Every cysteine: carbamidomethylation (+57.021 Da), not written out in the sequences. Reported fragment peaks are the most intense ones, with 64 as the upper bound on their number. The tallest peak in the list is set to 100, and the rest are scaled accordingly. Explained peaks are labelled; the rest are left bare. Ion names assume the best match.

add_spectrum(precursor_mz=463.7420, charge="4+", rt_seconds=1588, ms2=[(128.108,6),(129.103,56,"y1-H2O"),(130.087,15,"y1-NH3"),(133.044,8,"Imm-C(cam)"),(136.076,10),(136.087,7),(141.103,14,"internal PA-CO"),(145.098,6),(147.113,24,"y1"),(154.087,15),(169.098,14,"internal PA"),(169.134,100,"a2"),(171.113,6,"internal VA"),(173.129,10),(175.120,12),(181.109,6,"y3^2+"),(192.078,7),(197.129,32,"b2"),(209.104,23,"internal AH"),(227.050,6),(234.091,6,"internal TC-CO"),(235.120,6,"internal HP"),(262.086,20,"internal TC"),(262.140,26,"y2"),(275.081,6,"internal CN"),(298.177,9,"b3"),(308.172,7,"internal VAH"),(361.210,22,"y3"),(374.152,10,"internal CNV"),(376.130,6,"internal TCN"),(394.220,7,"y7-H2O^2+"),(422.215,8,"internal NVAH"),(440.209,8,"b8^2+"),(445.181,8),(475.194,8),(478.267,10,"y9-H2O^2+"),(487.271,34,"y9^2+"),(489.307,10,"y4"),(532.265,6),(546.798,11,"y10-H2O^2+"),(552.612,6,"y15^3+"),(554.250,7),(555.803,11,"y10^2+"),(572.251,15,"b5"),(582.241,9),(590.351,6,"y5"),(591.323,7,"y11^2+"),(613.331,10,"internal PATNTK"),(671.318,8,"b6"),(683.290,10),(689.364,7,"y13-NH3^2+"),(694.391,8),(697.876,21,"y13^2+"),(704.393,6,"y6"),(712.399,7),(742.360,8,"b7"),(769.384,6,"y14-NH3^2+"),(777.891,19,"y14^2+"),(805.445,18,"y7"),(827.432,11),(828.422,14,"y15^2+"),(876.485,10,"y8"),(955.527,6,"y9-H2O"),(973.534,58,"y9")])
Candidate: PVTCNVAHPATNTKVDK, probability 99%
Precursor mass error: +4.3 ppm | Matched intensity: 83% | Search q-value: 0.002 | Peptide ends: one end was not made by the enzyme

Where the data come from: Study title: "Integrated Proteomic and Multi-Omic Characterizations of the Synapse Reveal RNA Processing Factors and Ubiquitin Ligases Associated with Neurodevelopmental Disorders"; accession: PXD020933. Species in the dataset: Homo sapiens and Mus musculus. Sample conditions: material: cortex; genotype: wild type; treatment: immunoprecipitation with anti-CUL3; time: adult; extract: immunoprecipitate. Proteins were proteolysed with trypsin. Peptides were fragmented with HCD and the spectra were recorded on Q Exactive.